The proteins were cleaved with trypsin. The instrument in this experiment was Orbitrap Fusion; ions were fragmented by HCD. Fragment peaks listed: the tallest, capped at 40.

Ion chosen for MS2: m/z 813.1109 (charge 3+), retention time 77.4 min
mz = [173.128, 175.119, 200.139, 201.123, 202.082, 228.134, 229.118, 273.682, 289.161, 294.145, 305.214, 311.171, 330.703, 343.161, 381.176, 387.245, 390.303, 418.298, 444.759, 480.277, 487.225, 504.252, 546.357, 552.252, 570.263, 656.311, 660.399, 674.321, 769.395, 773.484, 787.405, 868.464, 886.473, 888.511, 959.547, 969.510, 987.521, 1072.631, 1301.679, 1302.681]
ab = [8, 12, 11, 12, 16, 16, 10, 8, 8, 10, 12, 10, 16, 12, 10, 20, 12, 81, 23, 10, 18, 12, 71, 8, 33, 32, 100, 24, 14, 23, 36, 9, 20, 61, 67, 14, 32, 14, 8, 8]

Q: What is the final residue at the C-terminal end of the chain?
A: Arginine, i.e. R.

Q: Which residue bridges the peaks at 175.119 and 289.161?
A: Difference 114.042, in line with asparagine (N) (residue mass 114.043).

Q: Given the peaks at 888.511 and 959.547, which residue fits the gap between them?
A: Measured gap 71.036 versus residue mass 71.037: a match to alanine (A).

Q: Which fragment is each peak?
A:
| m/z | ion |
|---|---|
| 175.119 | y1 +R |
| 289.161 | y2 +N |
| 504.252 | y4 +QS |
| 418.298 | b1 +(tmtpro)-L |
| 546.357 | b2 +Q |
| 660.399 | b3 +N |
| 773.484 | b4 +L |
| 888.511 | b5 +D |
| 959.547 | b6 +A |
| 1072.631 | b7 +L |
| 487.225 | y4-NH3 |
| 674.321 | y6-CH4SO |
| 787.405 | y7-CH4SO |
| 886.473 | y8-CH4SO |
| 987.521 | y9-CH4SO |
| 1301.679 | y12-CH4SO |
| 390.303 | a1 |
| 173.128 | internal-LS-CO |
| 200.139 | internal-NL-CO |
| 201.123 | internal-LS |
| 202.082 | internal-SN |
| 228.134 | internal-NL |
| 229.118 | internal-LD |
| 343.161 | internal-NLD |
| 305.214 | intact tag |
| 1302.681 | y12-CH4SO isotope |

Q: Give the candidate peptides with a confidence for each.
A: (tmtpro)-LQNLDALSNLTVLSM(ox)QSNR
Confidence in the match: 90%

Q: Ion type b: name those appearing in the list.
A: b1, b2, b3, b4, b5, b6 and b7.

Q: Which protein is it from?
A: Protein phosphatase 1 regulatory subunit 7 (Ppp1r7, Q5HZV9), residues 223 to 241 (not unique: other genes encoding it, 1).

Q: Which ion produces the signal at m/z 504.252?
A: m/z 504.252 corresponds to y4, i.e. the last 4 residues (QSNR), charge 1+.